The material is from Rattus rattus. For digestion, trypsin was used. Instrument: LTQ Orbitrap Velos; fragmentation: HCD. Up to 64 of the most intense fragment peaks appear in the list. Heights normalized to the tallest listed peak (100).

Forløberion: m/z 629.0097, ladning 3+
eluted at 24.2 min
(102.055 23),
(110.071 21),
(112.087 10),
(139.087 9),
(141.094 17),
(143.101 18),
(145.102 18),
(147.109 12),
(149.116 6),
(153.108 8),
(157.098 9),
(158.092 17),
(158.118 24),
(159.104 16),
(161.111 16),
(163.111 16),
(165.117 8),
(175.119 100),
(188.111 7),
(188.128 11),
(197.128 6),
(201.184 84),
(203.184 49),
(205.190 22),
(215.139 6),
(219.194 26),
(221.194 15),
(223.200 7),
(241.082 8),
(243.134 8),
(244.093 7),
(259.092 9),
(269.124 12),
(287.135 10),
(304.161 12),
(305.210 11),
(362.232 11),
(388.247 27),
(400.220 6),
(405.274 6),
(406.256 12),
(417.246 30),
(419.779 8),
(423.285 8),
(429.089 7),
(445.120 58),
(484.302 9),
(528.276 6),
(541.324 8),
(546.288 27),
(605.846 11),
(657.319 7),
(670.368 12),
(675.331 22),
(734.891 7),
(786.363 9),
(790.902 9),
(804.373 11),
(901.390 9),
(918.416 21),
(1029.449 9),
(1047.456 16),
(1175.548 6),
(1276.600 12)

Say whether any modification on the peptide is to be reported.
Yes, it is modified: an iTRAQ 8-plex tag on the N-terminus and an iTRAQ 8-plex tag on K2.

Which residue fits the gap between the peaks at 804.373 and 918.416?
Peak-to-peak difference 114.043; matches asparagine (N), residue mass 114.043.

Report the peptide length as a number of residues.
The peptide is 10 residues long.

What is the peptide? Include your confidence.
(itraq8)-TK(itraq8)ENEEELER
Probability: 0.99

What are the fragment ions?
102.055: immonium E | 112.087: immonium R-NH3 | 158.092: y1-NH3 | 175.119: y1 | 287.135: y2-NH3 | 304.161: y2 | 305.210: tag ion | 400.220: y3-NH3 | 406.256: b1 | 417.246: y3 | 419.779: b2²⁺ | 484.302: b3²⁺ | 528.276: y4-H2O | 541.324: b4²⁺ | 546.288: y4 | 605.846: b5²⁺ | 657.319: y5-H2O | 670.368: b6²⁺ | 675.331: y5 | 734.891: b7²⁺ | 786.363: y6-H2O | 804.373: y6 | 901.390: y7-NH3 | 918.416: y7 | 1029.449: y8-H2O | 1047.456: y8

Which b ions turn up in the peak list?
b1, b2, b3, b4, b5, b6 and b7.

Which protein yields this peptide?
Phosphatidylinositol 4-kinase alpha (Pi4ka, O08662, Rattus norvegicus), residues 951 to 960 (shared; other genes: 1).

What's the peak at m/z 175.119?
Ion y1 is the peak at m/z 175.119: the last residue (R), charge 1+.